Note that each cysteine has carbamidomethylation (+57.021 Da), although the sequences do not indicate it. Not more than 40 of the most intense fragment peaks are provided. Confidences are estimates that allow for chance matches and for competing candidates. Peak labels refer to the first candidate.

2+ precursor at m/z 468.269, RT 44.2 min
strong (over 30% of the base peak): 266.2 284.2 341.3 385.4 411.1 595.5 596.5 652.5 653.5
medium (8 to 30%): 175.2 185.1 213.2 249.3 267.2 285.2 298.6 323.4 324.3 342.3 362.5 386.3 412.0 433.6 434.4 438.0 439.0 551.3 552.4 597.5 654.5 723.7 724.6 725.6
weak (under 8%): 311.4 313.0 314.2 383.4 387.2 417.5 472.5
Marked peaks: 175.2 y1 | 385.4 y3 | 595.5 y5 | 652.5 y6 | 723.7 y7 | 362.5 y7^2 | 411.1 y8^2 | 213.2 b2 | 284.2 b3 | 341.3 b4 | 551.3 b6 | 266.2 b3-18 | 185.1 a2 | 386.3 y3 M+1
Peptide: DPAGPLPLR
Assignment confidence: firm, 99%
Mods: none
Calculated mass: 934.5236 Da
Matched intensity: 55%
Cleavages seen: 6 of 8
Order not shown by the fragments: P5-L6, P7-L8

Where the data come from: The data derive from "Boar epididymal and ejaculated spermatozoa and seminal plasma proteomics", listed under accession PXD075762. The sample was prepared from Sus scrofa domesticus. Experimental condition: strain: Pietrain; material: ejaculated spermatozoa; health: mature fertile; fraction: gel band 3; extract: SDS extraction, SDS-PAGE in-gel tryptic digest. Protease for the digest: trypsin. How were the spectra acquired? On LTQ Orbitrap Velos, using CID. Fragment tolerance: 0.5 m/z.